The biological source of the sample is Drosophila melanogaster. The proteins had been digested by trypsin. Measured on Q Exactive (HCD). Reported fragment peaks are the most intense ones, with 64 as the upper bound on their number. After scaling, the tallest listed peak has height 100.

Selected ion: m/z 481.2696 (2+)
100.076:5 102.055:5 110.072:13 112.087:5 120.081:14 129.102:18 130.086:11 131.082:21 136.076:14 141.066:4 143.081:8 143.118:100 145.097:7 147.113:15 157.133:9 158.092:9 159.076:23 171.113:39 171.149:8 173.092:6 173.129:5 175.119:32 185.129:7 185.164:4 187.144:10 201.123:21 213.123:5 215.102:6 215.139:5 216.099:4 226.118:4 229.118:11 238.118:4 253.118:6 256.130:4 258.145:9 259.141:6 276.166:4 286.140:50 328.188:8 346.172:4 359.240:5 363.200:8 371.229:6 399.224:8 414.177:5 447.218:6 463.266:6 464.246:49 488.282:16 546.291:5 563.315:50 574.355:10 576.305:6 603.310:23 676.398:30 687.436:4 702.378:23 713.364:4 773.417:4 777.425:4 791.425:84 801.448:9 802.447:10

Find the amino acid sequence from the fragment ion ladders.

Since the precursor at m/z 481.2696 has charge 2+, its neutral mass is 960.525 Da.

Take water plus a proton (19.018) as the start and read the y series from the C-terminus:
y1 175.119: +156.101 = R
y2 276.166: +101.047 = T
y3 363.200: +87.034 = S
y4 464.246: +101.046 = T
y5 563.315: +99.069 = V
y6 676.398: +113.083 = L/I
y7 791.425: +115.027 = D
MH+ - last y ion: 170.11 = possibly A + V, or G + L/I

b-ion series, N-terminus onward, starting at 1.007 (a proton):
b2 171.113: +170.106 = possibly A + V, or G + L/I
b3 286.140: +115.027 = D
b4 399.224: +113.084 = L/I

Partial sequence: [170.106]DLVTSTR. L = Leu or Ile.

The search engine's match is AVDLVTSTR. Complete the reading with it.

Gap 170.106 -> AV (170.106)
The whole peptide comes to 960.524 Da, against 960.525 measured.

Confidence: 0.99
Explained peaks:
- R-NH3 immonium, 112.087
- a2, 143.118
- y1-NH3, 158.092
- b2, 171.113
- int VT-CO, 173.129
- y1, 175.119
- int VT, 201.123
- int VD, 215.102
- int DL, 229.118
- a3, 258.145
- y2-NH3, 259.141
- y2, 276.166
- b3, 286.140
- int VDL, 328.188
- y3-NH3, 346.172
- y3, 363.200
- a4, 371.229
- b4, 399.224
- y4-NH3, 447.218
- y4, 464.246
- y5-NH3, 546.291
- y5, 563.315
- y6, 676.398
- y7-H2O, 773.417
- y7, 791.425